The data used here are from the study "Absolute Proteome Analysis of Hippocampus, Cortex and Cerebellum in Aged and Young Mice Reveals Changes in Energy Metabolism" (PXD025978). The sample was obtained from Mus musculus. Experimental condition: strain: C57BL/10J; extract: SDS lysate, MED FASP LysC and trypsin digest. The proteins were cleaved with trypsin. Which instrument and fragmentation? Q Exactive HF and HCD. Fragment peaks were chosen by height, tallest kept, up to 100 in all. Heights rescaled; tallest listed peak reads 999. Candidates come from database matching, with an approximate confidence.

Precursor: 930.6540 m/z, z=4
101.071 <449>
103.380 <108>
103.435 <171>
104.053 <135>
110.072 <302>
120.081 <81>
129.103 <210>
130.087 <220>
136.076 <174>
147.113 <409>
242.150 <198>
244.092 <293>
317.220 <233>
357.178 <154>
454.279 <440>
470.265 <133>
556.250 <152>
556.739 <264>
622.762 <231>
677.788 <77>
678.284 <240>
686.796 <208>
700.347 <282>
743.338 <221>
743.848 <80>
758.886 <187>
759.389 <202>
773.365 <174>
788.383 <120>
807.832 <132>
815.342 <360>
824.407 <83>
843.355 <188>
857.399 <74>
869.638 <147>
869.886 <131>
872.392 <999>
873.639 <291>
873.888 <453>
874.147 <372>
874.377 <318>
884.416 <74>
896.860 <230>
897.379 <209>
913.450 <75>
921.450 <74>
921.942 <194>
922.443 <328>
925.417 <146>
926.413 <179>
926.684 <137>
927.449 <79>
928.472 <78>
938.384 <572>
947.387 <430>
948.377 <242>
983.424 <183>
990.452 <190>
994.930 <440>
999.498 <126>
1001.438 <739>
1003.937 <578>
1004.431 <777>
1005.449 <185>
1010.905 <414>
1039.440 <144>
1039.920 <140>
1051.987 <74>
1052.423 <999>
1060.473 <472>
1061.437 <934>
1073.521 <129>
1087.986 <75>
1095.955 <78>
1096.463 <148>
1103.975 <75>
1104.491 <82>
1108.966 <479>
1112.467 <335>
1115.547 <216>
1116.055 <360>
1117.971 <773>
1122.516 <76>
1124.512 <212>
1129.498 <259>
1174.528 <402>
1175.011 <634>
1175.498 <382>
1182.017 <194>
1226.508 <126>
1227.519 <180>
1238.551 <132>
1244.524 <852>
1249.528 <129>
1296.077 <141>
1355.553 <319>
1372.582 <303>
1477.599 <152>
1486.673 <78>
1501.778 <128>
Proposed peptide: [+42.0106]-ADPRQEFDTMEDHAGDYTLLQDQEGDMDHGLK (probable, 90%)
Elemental formula: C155H231N43O60S2
Theoretical neutral mass: 3718.5788 Da
Precursor mass error: +2.2 ppm
Matched intensity: 56%
Bonds covered: 16 of 31
Protein's organism: Mus musculus
Observed mass: 3718.587 Da
Stretches of unproven order: A1-D2, P3-D8, T9-D12, G15-Y17, Q23-E24, G25-D26, M27-D28, G30-L31
Marked peaks:
* 147.113 = y1
* 317.220 = y3
* 454.279 = y4
* 700.347 = y6
* 872.392 = y8
* 1129.498 = y10
* 1244.524 = y11
* 622.762 = y11^2
* 1372.582 = y12
* 686.796 = y12^2
* 743.338 = y13^2
* 873.639 = y30^4
* 1001.438 = b8
* 1477.599 = b12
* 807.832 = b13^2
* 843.355 = b14^2
* 1010.905 = b17^2
* 1061.437 = b18^2
* 1117.971 = b19^2
* 1174.528 = b20^2
* 1238.551 = b21^2
* 129.103 = y1-18
* 130.087 = y1-17
* 1112.467 = y10-17
* 556.250 = y10-18^2
* 556.739 = y10-17^2
* 1226.508 = y11-18
* 1355.553 = y12-17
* 677.788 = y12-18^2
* 678.284 = y12-17^2
* 983.424 = b8-18
* 1052.423 = b18-18^2
* 1108.966 = b19-18^2
* 242.150 = LQ internal
* 244.092 = QD internal
* 357.178 = LQD internal
* 470.265 = LLQD internal
* 773.365 = PRQEFD internal
* 101.071 = imm. Q
* 104.053 = imm. M
* 110.072 = imm. H
* 120.081 = imm. F
* 136.076 = imm. Y
* 873.888 = y30^4+i
* 1227.519 = y11-18+i